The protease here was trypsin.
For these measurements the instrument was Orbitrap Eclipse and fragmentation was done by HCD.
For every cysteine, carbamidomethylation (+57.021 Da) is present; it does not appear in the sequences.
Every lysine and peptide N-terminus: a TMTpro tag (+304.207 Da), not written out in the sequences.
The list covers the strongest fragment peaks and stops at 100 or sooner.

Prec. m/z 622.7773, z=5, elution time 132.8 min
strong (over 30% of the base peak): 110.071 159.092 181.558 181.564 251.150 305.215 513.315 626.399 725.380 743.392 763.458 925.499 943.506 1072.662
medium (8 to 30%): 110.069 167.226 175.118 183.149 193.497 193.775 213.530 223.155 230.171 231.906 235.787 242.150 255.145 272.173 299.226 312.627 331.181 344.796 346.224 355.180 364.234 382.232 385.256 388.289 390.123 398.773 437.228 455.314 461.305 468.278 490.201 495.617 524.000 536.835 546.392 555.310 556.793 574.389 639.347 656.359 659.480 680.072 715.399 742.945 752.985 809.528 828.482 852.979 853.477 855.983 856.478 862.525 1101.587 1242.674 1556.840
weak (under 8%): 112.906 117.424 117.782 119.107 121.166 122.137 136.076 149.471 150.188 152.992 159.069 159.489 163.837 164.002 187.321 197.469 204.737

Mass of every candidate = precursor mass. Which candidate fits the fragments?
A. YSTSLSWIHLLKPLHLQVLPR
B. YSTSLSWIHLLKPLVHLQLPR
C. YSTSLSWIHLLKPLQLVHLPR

B, i.e. YSTSLSWIHLLKPLVHLQLPR.

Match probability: 99%
Labelled peaks:
110.07	Imm-H
136.08	Imm-Y
159.09	Imm-W
175.12	y1
223.16	IH-CO internal
242.15	LQ internal
251.15	IH internal
255.15	y2-NH3
272.17	y2
305.22	whole tag
364.23	IHL internal
382.23	y6(2+)
385.26	y3
437.23	WIH internal
468.28	b1
513.32	y4
536.84	y9(2+)
546.39	LK internal
555.31	b2
626.40	y5
656.36	b3
659.48	LLK internal
680.07	b12(3+)
715.40	a4
725.38	b4-H2O
743.39	b4
752.99	y10(2+)
763.46	y6
809.53	y11(2+)
828.48	a5
856.48	b5
862.53	y7
925.50	b6-H2O
943.51	b6
1072.66	y9
1242.67	b8